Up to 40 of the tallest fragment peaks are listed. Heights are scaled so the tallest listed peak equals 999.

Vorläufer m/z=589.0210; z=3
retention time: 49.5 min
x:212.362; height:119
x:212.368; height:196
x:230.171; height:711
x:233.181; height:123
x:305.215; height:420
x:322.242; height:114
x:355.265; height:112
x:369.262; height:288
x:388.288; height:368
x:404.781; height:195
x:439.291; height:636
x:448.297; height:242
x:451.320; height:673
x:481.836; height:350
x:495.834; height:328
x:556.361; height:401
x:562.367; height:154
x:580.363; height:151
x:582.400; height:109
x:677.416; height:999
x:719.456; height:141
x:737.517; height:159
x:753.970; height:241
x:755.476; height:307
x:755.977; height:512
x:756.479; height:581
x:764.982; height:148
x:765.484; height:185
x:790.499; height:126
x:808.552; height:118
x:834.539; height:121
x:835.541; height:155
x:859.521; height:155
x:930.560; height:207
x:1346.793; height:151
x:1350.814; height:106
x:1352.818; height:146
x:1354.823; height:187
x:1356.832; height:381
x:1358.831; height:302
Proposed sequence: [TMTpro]-K[TMTpro]AS[Phospho]LPEK[TMTpro]
Confidence in the match: firm
Other candidates: n/a
Modifications: a TMTpro tag on the N-terminus, a TMTpro tag on K1, phosphorylation on S3 and a TMTpro tag on K7
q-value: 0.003
What each peak is:
x:212.362; height:119; id:?
x:212.368; height:196; id:?
x:230.171; height:711; id:?
x:233.181; height:123; id:?
x:305.215; height:420; id:intact tag
x:322.242; height:114; id:?
x:355.265; height:112; id:?
x:369.262; height:288; id:b1++
x:388.288; height:368; id:?
x:404.781; height:195; id:b2++
x:439.291; height:636; id:b3-H3PO4++
x:448.297; height:242; id:?
x:451.320; height:673; id:y1
x:481.836; height:350; id:?
x:495.834; height:328; id:b4-H3PO4++
x:556.361; height:401; id:precursor-H3PO4+++
x:562.367; height:154; id:?
x:580.363; height:151; id:y2
x:582.400; height:109; id:?
x:677.416; height:999; id:y3
x:719.456; height:141; id:?
x:737.517; height:159; id:b1
x:753.970; height:241; id:?
x:755.476; height:307; id:?
x:755.977; height:512; id:?
x:756.479; height:581; id:?
x:764.982; height:148; id:?
x:765.484; height:185; id:?
x:790.499; height:126; id:y4
x:808.552; height:118; id:b2
x:834.539; height:121; id:?
x:835.541; height:155; id:?
x:859.521; height:155; id:y5-H3PO4
x:930.560; height:207; id:y6-H3PO4
x:1346.793; height:151; id:?
x:1350.814; height:106; id:?
x:1352.818; height:146; id:?
x:1354.823; height:187; id:?
x:1356.832; height:381; id:?
x:1358.831; height:302; id:?

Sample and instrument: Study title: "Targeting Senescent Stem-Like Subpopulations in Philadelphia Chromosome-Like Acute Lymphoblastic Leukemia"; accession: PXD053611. The material is from Mus musculus. Sample conditions: run type: fraction series; material: leukemia cells from xenograft; health: CRLF2-rearranged Ph-like B-cell acute lymphoblastic leukemia; treatment: ruxolitinib in vivo; extract: TiO2 phosphopeptide enrichment; mixed channels: ruxolitinib 0, 3, 7, 28, 56 days in two xenograft models; fraction: 12. The sample was digested using trypsin. Peptides were fragmented with HCD and the spectra were recorded on Q Exactive HF.